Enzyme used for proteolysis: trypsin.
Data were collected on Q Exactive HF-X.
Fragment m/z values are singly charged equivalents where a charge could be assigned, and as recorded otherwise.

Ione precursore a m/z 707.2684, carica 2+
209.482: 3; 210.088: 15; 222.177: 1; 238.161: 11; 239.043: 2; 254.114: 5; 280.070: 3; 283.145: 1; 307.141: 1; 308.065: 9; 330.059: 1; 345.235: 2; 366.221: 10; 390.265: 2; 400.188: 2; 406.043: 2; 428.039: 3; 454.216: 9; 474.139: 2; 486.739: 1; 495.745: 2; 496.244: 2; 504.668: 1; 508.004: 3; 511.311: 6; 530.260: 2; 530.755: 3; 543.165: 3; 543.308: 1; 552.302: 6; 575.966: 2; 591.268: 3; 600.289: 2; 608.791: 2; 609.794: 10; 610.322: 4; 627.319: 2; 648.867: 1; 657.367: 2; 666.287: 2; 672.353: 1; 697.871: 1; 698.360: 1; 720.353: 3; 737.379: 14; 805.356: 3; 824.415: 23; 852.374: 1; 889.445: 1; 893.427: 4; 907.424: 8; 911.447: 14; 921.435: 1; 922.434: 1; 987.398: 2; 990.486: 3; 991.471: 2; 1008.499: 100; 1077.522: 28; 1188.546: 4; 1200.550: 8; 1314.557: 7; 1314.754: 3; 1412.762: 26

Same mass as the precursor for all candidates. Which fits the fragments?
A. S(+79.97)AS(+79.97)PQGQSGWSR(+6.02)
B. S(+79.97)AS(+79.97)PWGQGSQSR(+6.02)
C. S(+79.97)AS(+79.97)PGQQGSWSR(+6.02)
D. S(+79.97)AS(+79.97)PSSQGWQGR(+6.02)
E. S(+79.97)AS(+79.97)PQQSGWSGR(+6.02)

D, peptide S(+79.97)AS(+79.97)PSSQGWQGR(+6.02). Count the b and y ions that match: 4 for A, 4 for B, 4 for C, 9 for D and 5 for E.

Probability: 99%
What each peak is: 238.16 y2 | 366.22 y3 | 552.30 y4 | 737.38 y6 | 824.42 y7 | 911.45 y8 | 1008.50 y9 | 239.04 b2 | 406.04 b3 | 720.35 y6-NH3 | 893.43 y8-H2O | 990.49 y9-H2O | 991.47 y9-NH3 | 495.75 y9-H2O²⁺ | 496.24 y9-NH3²⁺ | 1077.52 y10-H3PO4 | 308.07 b3-H3PO4 | 400.19 int(PSSQ)